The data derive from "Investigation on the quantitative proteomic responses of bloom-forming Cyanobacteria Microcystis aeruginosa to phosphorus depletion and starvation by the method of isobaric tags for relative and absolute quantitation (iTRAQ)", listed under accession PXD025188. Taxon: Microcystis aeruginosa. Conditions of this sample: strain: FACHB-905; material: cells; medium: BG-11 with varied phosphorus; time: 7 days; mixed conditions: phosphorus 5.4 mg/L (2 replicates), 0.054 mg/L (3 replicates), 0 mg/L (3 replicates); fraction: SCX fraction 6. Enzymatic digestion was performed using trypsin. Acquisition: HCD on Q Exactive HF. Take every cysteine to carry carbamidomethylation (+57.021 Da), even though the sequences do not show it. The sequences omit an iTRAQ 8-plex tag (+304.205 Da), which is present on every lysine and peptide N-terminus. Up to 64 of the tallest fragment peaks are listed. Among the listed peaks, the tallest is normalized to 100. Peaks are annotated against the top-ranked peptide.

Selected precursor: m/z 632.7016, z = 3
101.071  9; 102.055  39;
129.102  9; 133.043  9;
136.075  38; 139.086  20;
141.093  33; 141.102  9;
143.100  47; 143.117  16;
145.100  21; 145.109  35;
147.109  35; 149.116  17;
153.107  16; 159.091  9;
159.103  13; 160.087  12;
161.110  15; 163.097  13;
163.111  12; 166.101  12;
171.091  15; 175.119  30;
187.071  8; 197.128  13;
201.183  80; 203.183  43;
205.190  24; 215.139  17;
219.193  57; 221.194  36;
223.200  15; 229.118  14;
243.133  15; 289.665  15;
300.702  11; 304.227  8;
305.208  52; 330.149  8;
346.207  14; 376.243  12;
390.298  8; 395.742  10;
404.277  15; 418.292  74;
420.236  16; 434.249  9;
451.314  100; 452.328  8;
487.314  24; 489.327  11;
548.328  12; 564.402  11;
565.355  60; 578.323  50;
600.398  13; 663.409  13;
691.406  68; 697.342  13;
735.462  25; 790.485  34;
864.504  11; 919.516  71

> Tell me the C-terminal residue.
Lysine (K).

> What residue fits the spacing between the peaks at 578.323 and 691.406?
Observed difference: 113.083. Matching residue: leucine or isoleucine (L/I). Residue mass: 113.084.

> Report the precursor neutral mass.
1895.083 Da, obtained as 3 × (m/z − 1.00728).

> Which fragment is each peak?
102.055 [imm(E)], 133.043 [imm(C(cam))], 305.208 [cleaved tag], 390.298 [a1], 418.292 [b1], 451.314 [y1], 548.328 [y2-17], 565.355 [y2], 578.323 [b2], 663.409 [a3], 691.406 [b3], 735.462 [y4], 864.504 [y5], 919.516 [b5]

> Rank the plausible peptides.
LCLVEIEGINK
Probability correct: 90%

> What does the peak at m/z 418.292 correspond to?
The ion b1 gives the peak at m/z 418.292; it corresponds to the first residue (L), charge 1+.